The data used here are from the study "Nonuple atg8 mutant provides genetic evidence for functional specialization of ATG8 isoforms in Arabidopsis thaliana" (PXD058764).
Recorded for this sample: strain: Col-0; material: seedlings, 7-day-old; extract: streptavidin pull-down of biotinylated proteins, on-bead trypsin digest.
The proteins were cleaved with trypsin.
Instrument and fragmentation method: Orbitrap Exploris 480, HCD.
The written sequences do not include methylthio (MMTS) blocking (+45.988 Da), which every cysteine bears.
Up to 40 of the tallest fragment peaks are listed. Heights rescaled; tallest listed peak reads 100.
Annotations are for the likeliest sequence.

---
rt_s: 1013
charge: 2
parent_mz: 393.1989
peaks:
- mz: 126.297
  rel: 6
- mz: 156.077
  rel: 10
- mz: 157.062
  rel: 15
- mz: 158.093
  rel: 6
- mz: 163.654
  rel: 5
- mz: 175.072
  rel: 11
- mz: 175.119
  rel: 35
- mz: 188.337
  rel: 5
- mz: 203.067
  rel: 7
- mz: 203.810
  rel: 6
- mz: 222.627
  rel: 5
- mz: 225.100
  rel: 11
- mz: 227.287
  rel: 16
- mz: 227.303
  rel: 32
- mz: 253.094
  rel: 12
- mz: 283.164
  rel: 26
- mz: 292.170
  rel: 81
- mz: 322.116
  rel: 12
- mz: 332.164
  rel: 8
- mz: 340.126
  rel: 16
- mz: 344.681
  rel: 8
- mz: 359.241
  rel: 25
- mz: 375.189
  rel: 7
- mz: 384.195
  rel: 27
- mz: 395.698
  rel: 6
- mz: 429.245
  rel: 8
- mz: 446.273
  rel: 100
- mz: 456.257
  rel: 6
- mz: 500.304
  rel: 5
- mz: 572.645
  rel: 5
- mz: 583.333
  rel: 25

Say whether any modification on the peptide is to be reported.
The answer is no.

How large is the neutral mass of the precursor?
Multiplying (m/z − 1.00728) by 2 gives a neutral mass of 784.383 Da.

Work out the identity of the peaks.
  175.119 y1 +R
  359.241 y3 +AI
  446.273 y4 +S
  583.333 y5 +H
  292.170 y5++
  203.067 b2 +SD
  340.126 b3 +H
  158.093 y1-NH3
  429.245 y4-NH3
  283.164 y5-H2O++
  322.116 b3-H2O
  175.072 a2
  384.195 parent-H2O++
  225.100 HS internal
  253.094 DH internal

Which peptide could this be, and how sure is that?
SDHSAIR [secure]

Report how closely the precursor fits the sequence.
Compared with the calculated m/z (393.1987), the error amounts to +0.6 ppm.